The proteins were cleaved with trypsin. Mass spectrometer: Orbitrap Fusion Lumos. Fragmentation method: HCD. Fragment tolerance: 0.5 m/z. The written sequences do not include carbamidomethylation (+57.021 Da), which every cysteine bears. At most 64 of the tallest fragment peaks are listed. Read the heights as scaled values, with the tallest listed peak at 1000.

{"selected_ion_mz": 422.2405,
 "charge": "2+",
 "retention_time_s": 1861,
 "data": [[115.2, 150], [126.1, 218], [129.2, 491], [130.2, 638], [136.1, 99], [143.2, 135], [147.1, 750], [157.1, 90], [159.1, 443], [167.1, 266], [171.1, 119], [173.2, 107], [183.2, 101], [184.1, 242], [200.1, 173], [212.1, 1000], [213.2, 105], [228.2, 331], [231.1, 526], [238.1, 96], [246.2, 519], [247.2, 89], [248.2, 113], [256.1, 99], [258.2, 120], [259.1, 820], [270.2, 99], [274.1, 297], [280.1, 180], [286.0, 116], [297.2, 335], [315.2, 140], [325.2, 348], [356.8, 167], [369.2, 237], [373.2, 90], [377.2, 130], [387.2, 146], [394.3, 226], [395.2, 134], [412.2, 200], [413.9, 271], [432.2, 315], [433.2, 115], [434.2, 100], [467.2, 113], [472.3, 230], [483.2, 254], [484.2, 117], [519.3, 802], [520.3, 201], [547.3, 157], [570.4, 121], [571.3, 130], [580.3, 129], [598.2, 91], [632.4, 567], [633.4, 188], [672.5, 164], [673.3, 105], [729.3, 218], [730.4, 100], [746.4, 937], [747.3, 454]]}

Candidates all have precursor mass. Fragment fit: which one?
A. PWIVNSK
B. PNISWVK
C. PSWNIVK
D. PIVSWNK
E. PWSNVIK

B
Ion types: b and y; matched: 2 for A, 10 for B, 4 for C, 3 for D and 2 for E.

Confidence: near certain, 99%
Annotation: 147.1 [y1], 159.1 [W immonium], 184.1 [a2], 212.1 [b2], 228.2 [y2-H2O], 246.2 [y2], 297.2 [a3], 325.2 [b3], 394.3 [b4-H2O], 412.2 [b4], 432.2 [y3], 433.2 [y3 M+1], 519.3 [y4], 520.3 [y4 M+1], 580.3 [b5-H2O], 598.2 [b5], 632.4 [y5], 633.4 [y5 M+1], 729.3 [y6-NH3], 730.4 [y6-NH3 M+1], 746.4 [y6], 747.3 [y6 M+1]